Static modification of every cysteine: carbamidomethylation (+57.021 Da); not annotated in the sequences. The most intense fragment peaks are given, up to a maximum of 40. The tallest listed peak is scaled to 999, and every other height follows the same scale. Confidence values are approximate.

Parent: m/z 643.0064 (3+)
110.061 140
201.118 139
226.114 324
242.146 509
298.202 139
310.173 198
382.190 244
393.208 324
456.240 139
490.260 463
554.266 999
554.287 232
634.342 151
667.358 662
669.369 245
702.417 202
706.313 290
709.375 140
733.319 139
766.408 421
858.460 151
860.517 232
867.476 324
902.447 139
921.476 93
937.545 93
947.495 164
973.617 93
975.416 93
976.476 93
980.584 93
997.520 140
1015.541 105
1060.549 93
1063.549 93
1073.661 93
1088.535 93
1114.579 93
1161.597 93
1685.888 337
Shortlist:
  LQPQTTYDITVLPM(+15.99)YK [strong]
Modified residues: oxidation on M14; Theoretical neutral mass: 1925.9809 Da; Error: +8.6 ppm; Share of listed intensity explained: 47%; Bond coverage: 7 of 15; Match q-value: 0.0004; Precursor neutral mass: 1925.997 Da; Stretches of unproven order: L1-Q2, P3-T6, Y7-I9, P13-M14, Y15-K16
Ion assignments: 242.146 -> b2, 310.173 -> y2, 554.266 -> y4, 667.358 -> y5, 669.369 -> b6, 706.313 -> int(PQTTYD), 766.408 -> y6, 867.476 -> y7, 1060.549 -> b9, 1161.597 -> b10, 1685.888 -> y14

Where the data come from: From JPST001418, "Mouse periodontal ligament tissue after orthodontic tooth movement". Taxon: Mus musculus. Recorded for this sample: strain: C57BL/6J; material: periodontal ligament, distal side (tension); treatment: none (contralateral control molar); time: 14 days. The proteins were cleaved with trypsin. Source instrument: TripleTOF 5600.